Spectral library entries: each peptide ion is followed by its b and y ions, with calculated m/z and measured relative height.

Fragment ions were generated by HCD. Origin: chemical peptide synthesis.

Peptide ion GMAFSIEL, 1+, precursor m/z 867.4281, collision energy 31
189.069 31 b2+
260.106 100 b3+
261.145 21 y2+
407.175 12 b4+
494.207 29 b5+
607.291 8 b6+
736.333 8 b7+

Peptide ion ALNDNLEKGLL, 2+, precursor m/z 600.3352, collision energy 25
132.102 82 y1+
185.128 73 b2+
245.186 20 y2+
299.171 22 b3+
302.207 6 y3+
414.198 22 b4+
430.302 37 y4+
449.735 4 b8++
478.246 47 b9++
508.275 49 y9++
528.241 12 b5+
534.788 33 b10++
559.345 55 y5+
564.817 20 y10++
641.325 16 b6+
672.429 29 y6+
770.368 14 b7+
786.472 33 y7+
898.463 8 b8+
901.499 39 y8+
955.484 96 b9+
1015.542 100 y9+
1068.568 63 b10+

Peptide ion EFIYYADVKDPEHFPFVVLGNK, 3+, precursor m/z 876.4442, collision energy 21
277.118 43 b2+
390.202 29 b3+
579.327 14 y10++
692.375 100 y12++
804.372 29 b13++
863.470 14 y15++
873.519 57 y8+
920.983 14 y16++
956.502 43 y17++
1038.033 43 y18++
1119.565 57 y19++
1176.107 14 y20++
1244.583 29 b10+

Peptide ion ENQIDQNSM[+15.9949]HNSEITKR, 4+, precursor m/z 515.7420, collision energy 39
175.119 94 y1+
202.634 8 y3++
244.093 58 b2+
259.176 12 y4++
303.214 22 y2+
367.214 6 y6++
372.151 14 b3+
404.262 100 y3+
406.868 5 y10+++
424.235 8 y7++
485.235 5 b4+
492.765 81 y8++
517.346 81 y4+
525.911 5 y13+++
566.282 25 y9++
606.292 5 y15+++
609.798 36 y10++
646.388 36 y5+
666.820 47 y11++
730.849 8 y12++
733.420 67 y6+
788.363 23 y13++
847.463 92 y7+
984.522 45 y8+
1131.557 5 y9+